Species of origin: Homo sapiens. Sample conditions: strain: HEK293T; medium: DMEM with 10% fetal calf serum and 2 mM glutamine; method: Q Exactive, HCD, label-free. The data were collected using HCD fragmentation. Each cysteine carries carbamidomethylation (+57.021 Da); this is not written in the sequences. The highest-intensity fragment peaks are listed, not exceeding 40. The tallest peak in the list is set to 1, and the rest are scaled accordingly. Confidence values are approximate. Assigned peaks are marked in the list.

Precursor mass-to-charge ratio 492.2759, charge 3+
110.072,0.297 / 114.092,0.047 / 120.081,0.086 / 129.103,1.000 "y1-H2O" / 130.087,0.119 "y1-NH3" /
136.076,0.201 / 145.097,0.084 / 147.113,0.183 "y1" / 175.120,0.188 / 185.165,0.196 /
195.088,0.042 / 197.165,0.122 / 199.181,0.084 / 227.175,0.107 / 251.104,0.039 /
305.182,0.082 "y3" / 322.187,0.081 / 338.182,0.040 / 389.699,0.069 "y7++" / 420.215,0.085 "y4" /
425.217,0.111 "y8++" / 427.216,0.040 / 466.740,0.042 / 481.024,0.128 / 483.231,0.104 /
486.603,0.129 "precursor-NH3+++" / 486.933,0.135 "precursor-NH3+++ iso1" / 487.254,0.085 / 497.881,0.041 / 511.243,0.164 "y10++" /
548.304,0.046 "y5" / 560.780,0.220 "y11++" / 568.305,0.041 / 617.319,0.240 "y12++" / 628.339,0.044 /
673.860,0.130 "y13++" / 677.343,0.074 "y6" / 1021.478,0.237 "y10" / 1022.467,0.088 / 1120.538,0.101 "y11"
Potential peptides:
1. KIIVGDATEKDASK (confidence 0.99)
Theoretical neutral mass: 1473.8039 Da; Protein match: Splicing factor 45 (RBM17, Q96I25); Position in protein: 276-289; Measured neutral mass: 1473.806 Da; Residues the ladder does not order: G5-D6, A12-S13